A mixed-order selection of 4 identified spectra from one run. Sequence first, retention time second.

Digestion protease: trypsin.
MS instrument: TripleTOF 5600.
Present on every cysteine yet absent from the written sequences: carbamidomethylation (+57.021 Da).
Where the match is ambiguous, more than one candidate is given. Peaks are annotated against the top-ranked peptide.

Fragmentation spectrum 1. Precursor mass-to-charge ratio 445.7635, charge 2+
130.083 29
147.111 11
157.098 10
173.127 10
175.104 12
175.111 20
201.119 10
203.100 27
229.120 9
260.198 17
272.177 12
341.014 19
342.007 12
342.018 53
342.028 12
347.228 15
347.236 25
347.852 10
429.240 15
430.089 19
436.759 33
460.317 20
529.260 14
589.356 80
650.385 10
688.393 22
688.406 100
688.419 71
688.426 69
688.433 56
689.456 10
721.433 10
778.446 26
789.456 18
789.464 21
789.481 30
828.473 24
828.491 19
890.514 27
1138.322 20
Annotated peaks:
y1 +K 147.111
y2 +I 260.198
y3 +S 347.228
y4 +I 460.317
y5 +E 589.356
y6 +V 688.426
y7 +T 789.464
b2 +TT 203.100
a2 175.111
parent-H2O(2+) 436.759
parent 890.514
Candidate: TTVEISIK (prob. 99%)
Eluted at 10.2 min

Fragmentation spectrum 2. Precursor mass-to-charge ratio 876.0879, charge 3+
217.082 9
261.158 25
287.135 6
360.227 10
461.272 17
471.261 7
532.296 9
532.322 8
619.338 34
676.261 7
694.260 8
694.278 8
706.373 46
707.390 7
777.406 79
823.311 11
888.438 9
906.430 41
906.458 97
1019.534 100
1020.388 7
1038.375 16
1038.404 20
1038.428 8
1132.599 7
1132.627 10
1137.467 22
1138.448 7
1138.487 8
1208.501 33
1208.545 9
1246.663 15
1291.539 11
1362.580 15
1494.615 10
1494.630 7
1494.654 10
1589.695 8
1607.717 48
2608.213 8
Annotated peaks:
y3 +GGK 261.158
y4 +V 360.227
y5 +T 461.272
y7 +SA 619.338
y8 +S 706.373
y9 +A 777.406
y10 +E 906.458
y11 +L 1019.534
y12 +L 1132.627
y13 +N 1246.663
b2 +TD 217.082
b7 694.260
b8 +E 823.311
b11 +SGA 1038.404
b12 +V 1137.467
b13 +A 1208.501
b16 +TAN 1494.630
b17 +L 1607.717
y10-H2O 888.438
b7-H2O 676.261
b11-H2O 1020.388
b14-H2O 1291.539
b15-H2O 1362.580
b17-H2O 1589.695
internal TAN 287.135
Candidate: TDSEGGFESGAVATANLLEASSATVGGK (prob. 99%)
Eluted at 17.7 min

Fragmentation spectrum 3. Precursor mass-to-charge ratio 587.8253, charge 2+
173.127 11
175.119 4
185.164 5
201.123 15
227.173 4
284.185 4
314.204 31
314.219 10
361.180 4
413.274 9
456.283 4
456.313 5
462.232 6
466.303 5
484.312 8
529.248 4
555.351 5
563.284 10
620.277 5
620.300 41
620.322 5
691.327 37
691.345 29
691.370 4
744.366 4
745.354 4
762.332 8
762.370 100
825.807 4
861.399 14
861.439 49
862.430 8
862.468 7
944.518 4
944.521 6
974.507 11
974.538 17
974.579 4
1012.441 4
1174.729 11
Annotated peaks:
y1 +R 175.119
y3 +AD 361.180
y4 +T 462.232
y5 +T 563.284
y6 +G 620.300
y7 +A 691.345
y8 +A 762.370
y9 +V 861.439
y10 +L 974.538
b2 +SL 201.123
b3 +L 314.204
b4 +V 413.274
b5 +A 484.312
b6 +A 555.351
y8-H2O 744.366
y8-NH3 745.354
b5-H2O 466.303
a2 173.127
internal LL 227.173
Candidate: SLLVAAGTTADR (prob. 99%)
Eluted at 10.1 min

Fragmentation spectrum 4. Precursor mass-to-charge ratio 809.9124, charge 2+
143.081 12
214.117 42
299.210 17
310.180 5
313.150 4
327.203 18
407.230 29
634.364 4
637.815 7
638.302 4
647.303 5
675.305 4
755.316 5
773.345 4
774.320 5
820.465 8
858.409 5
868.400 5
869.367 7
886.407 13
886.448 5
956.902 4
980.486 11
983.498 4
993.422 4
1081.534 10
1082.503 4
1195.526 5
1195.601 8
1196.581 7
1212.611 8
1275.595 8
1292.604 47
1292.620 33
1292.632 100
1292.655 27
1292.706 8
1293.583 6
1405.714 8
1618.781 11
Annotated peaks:
y2 +YK 310.180
y3 +P 407.230
y5 +NI 634.364
y7 +SV 820.465
y8 +C 980.486
y9 +T 1081.534
y10 +N 1195.601
y11 +P 1292.632
y12 +L 1405.714
b2 +AA 143.081
b3 +A 214.117
b4 +L 327.203
b9 886.407
b12 +VNI 1212.611
y11-NH3 1275.595
y11-H2O(2+) 637.815
y11-NH3(2+) 638.302
b9-H2O 868.400
b9-NH3 869.367
b11-NH3 1082.503
a4 299.210
a9 858.409
internal PNT 313.150
Candidate: AAALPNTCSVNIPYK (prob. 99%)
Eluted at 12.6 min